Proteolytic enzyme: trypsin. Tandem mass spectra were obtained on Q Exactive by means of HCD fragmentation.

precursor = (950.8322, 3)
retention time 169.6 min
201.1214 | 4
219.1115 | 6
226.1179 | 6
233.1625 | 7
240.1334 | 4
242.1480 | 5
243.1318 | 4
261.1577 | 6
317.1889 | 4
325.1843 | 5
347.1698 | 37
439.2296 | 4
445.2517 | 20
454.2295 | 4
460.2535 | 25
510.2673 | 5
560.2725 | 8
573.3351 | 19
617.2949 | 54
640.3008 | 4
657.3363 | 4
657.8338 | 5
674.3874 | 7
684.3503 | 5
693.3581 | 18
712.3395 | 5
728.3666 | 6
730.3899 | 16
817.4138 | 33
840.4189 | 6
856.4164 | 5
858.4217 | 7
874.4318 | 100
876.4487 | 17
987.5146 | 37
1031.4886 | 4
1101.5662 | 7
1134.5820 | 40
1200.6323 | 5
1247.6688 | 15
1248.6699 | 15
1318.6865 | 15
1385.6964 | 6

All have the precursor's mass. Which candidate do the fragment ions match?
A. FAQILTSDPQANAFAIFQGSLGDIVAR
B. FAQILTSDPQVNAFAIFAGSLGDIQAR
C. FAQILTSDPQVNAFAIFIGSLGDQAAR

Answer: C
b and y ion matches: 7 for A, 13 for B and 20 for C.

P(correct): 99%
Identified fragments: 201.1214 is int(SL), 219.1115 is b2, 226.1179 is int(PQ), 233.1625 is int(IF-CO), 242.1480 is int(QI), 261.1577 is int(IF), 317.1889 is y3, 325.1843 is int(PQV), 347.1698 is b3, 439.2296 is int(PQVN), 445.2517 is y4, 460.2535 is b4, 510.2673 is int(PQVNA), 560.2725 is y5, 573.3351 is b5, 617.2949 is y6, 657.3363 is int(PQVNAF), 674.3874 is b6, 730.3899 is y7, 817.4138 is y8, 856.4164 is y9-H2O, 858.4217 is b8-H2O, 874.4318 is y9, 876.4487 is b8, 987.5146 is y10, 1101.5662 is b10, 1134.5820 is y11, 1200.6323 is b11, 1247.6688 is y12, 1248.6699 is y12 M+1, 1318.6865 is y13, 1385.6964 is b13